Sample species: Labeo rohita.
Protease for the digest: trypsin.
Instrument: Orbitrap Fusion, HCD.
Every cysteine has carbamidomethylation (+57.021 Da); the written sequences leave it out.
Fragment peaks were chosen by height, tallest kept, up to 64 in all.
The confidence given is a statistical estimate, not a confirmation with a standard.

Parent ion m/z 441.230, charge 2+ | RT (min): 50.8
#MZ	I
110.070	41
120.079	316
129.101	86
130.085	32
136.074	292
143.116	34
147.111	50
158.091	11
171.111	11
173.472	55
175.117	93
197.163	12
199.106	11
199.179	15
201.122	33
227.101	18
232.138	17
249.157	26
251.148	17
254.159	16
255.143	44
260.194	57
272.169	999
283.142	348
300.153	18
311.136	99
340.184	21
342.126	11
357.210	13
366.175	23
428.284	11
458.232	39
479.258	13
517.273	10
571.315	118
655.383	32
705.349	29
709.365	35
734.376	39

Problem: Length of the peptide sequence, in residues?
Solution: It has 7 residues.

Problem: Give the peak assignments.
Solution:
175.117	y1+
272.169	y2+
458.232	y4+
571.315	y5+
734.376	y6+
311.136	b2+
158.091	y1-NH3+
254.159	y2-H2O+
255.143	y2-NH3+
283.142	a2+
300.153	internal IAD
120.079	immonium F
136.074	immonium Y

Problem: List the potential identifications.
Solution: FYIADPR (99%)

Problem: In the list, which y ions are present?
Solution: y1, y2, y4, y5 and y6.

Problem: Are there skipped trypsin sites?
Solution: Zero missed sites.

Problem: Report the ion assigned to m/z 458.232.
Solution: The ion y4+ gives the peak at m/z 458.232; it corresponds to the last 4 residues (ADPR), charge 1+.